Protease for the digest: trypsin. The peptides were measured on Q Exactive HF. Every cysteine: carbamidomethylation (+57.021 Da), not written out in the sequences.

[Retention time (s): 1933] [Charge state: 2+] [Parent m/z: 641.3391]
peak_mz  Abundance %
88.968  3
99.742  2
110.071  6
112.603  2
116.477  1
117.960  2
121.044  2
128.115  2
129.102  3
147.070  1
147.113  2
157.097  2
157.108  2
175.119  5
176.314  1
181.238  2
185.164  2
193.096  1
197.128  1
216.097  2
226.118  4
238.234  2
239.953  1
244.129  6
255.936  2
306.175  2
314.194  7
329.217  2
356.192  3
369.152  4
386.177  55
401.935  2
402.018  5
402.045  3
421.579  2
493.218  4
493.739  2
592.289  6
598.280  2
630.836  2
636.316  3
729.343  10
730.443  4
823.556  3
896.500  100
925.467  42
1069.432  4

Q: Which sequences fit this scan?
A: VGSIPVHVACSR
Conf.: 0.99

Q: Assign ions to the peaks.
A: y8 = 925.467; y6 = 729.343; b3 = 244.129; immonium H = 110.071; y5 = 592.289; y1 = 175.119; y4 = 493.218; b3-H2O = 226.118; a2 = 129.102; y1-H2O = 157.108; b2 = 157.097

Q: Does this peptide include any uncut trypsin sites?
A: Zero.